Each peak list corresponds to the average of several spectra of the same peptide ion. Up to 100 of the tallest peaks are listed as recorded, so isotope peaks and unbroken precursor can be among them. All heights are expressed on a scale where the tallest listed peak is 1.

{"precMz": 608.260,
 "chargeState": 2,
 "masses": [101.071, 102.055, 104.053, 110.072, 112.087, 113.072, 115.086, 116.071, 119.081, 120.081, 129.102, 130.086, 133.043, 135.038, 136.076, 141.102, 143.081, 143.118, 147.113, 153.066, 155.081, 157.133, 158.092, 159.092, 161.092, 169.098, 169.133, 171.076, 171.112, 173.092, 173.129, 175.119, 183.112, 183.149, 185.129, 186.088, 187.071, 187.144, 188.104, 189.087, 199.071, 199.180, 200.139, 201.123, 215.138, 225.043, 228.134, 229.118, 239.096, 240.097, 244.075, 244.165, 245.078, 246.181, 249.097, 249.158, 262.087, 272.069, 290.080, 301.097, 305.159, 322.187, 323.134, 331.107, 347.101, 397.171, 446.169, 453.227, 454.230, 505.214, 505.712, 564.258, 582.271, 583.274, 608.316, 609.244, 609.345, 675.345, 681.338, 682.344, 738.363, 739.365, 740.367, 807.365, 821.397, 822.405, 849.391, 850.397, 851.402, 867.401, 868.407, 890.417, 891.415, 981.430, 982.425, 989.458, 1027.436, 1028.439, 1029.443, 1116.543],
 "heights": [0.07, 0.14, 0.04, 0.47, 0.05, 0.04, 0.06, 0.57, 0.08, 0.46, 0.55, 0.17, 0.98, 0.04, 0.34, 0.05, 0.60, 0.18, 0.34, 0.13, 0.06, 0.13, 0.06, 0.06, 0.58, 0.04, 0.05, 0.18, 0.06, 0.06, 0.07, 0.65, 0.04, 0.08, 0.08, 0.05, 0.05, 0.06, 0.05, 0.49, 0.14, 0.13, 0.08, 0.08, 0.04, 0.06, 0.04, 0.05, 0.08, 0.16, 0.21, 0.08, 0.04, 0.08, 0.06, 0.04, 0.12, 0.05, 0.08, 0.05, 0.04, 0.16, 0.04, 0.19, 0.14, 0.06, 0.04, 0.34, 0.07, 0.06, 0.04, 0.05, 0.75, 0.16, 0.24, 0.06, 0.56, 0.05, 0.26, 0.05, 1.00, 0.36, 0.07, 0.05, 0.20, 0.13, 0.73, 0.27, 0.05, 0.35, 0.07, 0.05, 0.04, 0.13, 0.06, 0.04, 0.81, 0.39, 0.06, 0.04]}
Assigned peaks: y1 (175.12) | y2 (322.19) | y3 (453.23) | y4 (582.27) | y5 (681.34) | y6 (738.36) | y7 (867.40) | y8 (1027.44) | b2 (189.09) | y1-NH3 (158.09) | y2-NH3 (305.16) | y4-H2O (564.26) | y7-H2O (849.39) | y8-H2O^2 (505.21) | b2-H2O (171.08) | b3-H2O (331.11) | a2 (161.09) | int. T(fo)G (187.07) | int. VE-CO (201.12) | int. VE (229.12) | int. TC(cam)-H2O (244.08) | int. TC(cam) (262.09) | int. C(cam)T(fo)-H2O (272.07) | int. C(cam)T(fo) (290.08) | int. C(cam)T(fo)G (347.10) | int. C(cam)T(fo)GV (446.17) | E immonium (102.06) | M immonium (104.05) | R-NH3 immonium (112.09) | F immonium (120.08) | C(cam) immonium (133.04) | int. TC(cam)-H2O M+1 (245.08) | y3 M+1 (454.23) | y8-H2O^2 M+1 (505.71) | y4 M+1 (583.27) | y5 M+1 (682.34) | y6 M+1 (739.37) | y6 M+2 (740.37) | y7-H2O M+1 (850.40) | y7-H2O M+2 (851.40) | y7 M+1 (868.41) | y8 M+1 (1028.44) | y8 M+2 (1029.44)
Assignment: STC(cam)T(fo)GVEMFR [0.99]
PTMs: carbamidomethylation on C3 and formylation on T4
Monoisotopic mass: 1214.5060 Da
Order not shown by the fragments: S1-T2

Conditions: Taxon: Escherichia coli. Fragment ions were generated by HCD.